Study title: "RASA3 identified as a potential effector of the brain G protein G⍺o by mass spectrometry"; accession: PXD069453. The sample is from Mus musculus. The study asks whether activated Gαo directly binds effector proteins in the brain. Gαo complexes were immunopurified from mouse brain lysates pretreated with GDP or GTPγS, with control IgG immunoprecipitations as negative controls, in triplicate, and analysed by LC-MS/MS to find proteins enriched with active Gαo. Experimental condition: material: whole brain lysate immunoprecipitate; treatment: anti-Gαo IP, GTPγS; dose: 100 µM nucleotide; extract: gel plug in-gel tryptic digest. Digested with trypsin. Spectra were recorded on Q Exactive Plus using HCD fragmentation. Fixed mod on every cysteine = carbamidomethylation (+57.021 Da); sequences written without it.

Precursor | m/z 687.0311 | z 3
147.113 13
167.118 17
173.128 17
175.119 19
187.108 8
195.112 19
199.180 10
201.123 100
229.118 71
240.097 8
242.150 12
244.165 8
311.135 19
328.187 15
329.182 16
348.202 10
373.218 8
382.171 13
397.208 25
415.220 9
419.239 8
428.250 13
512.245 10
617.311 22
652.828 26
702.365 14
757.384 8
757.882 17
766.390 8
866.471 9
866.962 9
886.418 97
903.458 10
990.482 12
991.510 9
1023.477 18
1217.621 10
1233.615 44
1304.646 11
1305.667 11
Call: DIVSLQVAPLHPCQQPTR (confidence 99%)
Modified residues: only the fixed ones
Molecular formula: C89H147N27O27S
Cleavages seen: 11 of 17
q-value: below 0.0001
Stretches of unproven order: D1-I2, P9-L10, P12-Q15, P16-T17
Explained peaks: 175.12 is y1 +R, 373.22 is y3 +PT, 886.42 is y7, 1023.48 is y8 +H, 512.25 is y8^2+, 1233.62 is y10 +PL, 617.31 is y10^2+, 1304.65 is y11 +A, 652.83 is y11^2+, 702.37 is y12^2+ +V, 766.39 is y13^2+ +Q, 229.12 is b2 +DI, 328.19 is b3 +V, 415.22 is b4 +S, 757.38 is y13-H2O^2+, 757.88 is y13-NH3^2+, 397.21 is b4-H2O, 201.12 is a2, 187.11 is internal VS, 242.15 is internal LQ, 329.18 is internal SLQ, 348.20 is internal PLH, 419.24 is internal APLH, 428.25 is internal VSLQ